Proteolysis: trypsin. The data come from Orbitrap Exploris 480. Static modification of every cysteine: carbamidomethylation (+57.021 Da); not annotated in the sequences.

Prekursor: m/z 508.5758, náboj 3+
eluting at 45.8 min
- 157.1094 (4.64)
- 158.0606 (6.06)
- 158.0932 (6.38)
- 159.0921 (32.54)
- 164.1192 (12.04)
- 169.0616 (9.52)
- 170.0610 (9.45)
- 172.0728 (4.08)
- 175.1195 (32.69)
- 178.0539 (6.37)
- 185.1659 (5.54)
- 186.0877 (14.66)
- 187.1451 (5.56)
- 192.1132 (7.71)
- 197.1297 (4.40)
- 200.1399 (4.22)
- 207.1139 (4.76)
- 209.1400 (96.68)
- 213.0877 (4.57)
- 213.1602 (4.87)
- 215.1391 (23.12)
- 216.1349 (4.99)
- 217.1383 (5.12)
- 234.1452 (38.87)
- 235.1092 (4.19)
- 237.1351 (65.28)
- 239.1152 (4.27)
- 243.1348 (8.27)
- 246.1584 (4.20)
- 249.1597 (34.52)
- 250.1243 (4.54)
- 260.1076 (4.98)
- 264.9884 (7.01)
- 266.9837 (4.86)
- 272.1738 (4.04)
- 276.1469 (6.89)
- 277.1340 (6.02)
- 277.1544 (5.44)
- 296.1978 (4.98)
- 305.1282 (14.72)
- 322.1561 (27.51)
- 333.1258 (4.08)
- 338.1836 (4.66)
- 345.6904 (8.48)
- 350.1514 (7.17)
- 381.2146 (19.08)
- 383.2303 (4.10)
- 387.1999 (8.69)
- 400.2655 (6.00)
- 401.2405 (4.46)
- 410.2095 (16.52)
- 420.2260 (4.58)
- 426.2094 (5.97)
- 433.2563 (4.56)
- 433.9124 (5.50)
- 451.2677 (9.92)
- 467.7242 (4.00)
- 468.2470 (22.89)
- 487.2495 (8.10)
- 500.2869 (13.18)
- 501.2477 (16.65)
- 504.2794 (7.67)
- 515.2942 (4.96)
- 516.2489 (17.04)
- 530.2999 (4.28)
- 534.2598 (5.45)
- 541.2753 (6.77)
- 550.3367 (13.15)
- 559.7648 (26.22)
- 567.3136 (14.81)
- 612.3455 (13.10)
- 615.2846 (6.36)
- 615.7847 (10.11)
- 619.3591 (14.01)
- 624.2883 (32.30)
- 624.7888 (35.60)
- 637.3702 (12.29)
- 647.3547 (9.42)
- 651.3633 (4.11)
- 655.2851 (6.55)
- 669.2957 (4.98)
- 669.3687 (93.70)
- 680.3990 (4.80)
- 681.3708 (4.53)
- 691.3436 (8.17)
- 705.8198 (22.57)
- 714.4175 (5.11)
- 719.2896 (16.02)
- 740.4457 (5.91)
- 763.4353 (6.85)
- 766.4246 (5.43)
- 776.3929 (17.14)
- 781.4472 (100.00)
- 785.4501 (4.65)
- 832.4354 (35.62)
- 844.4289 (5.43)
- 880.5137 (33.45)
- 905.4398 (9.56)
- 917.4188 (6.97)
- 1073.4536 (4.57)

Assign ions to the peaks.
157.1094 y1-18; 158.0932 y1-17; 175.1195 y1; 249.1597 a2; 277.1544 b2; 345.6904 y5^2; 387.1999 y3; 410.2095 y6^2; 467.7242 y7^2; 516.2489 y8^2; 559.7648 y9^2; 615.2846 y10-18^2; 624.2883 y10^2; 624.7888 y10^2 13C; 705.8198 y11^2; 917.4188 y7-17

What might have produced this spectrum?
#1 LYESPDEFRPDR (0.99)
Likely also present: HVTLVSFSK, 2+, precursor 509.29. Ions: 234.1452 y2; 237.1351 b2; 338.1836 b3; 381.2146 y3; 451.2677 b4; 468.2470 y4; 550.3367 b5; 567.3136 y5; 637.3702 b6; 680.3990 y6; 781.4472 y7; 880.5137 y8